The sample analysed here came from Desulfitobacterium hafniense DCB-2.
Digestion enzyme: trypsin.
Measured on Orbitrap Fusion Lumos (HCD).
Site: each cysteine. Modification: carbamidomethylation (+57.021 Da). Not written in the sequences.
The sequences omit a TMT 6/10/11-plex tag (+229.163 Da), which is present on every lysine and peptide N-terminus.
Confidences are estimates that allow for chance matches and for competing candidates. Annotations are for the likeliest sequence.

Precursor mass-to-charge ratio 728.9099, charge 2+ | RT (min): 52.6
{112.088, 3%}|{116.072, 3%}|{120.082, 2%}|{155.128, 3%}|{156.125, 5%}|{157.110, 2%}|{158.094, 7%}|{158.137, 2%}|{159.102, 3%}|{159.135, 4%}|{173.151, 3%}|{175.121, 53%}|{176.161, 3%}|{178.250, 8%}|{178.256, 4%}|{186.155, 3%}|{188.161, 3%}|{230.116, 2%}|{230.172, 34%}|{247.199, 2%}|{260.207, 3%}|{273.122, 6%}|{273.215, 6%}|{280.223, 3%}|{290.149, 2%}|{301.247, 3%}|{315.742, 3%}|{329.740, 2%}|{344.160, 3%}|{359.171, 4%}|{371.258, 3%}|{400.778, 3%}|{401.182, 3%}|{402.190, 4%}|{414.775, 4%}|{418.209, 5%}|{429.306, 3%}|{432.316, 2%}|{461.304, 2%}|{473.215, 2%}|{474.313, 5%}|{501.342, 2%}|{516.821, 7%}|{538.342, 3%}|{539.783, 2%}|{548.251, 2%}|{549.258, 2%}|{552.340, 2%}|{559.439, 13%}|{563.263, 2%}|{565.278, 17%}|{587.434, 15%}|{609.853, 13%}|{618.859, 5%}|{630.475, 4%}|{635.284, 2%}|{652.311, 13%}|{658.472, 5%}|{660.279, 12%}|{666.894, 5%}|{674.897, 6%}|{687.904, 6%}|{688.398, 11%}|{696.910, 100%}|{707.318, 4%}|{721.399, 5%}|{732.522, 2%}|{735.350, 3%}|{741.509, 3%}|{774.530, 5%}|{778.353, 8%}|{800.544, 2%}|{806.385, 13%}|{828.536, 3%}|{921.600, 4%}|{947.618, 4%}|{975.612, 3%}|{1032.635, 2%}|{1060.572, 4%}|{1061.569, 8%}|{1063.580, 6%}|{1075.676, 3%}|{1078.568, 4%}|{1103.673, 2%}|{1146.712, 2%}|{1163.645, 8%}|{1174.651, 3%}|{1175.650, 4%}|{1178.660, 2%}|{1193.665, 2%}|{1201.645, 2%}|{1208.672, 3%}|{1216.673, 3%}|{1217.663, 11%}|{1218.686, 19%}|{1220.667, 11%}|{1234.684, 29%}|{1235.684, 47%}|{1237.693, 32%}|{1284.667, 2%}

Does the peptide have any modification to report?
Yes (oxidation on M3).

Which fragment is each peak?
112.09  R-NH3 immonium
120.08  F immonium
157.11  y1-H2O
158.09  y1-NH3
175.12  y1
230.17  whole tag
273.12  y2-NH3
290.15  y2
344.16  y3-NH3
401.18  y4-NH3
418.21  y4
548.25  y5-NH3
559.44  a1
565.28  y5
587.43  b1
630.48  a2
635.28  y6-NH3
652.31  y6
658.47  b2
696.91  p-CH4SO++
735.35  y7-CH4SO
741.51  b3-CH4SO
806.39  y8-CH4SO
828.54  b4-CH4SO
975.61  b5-CH4SO
1032.64  b6-CH4SO
1103.67  b7-CH4SO

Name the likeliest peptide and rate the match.
KAM[Oxidation]SFGADR
Confidence: confident, 99%

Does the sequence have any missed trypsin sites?
After K1; 1 in total.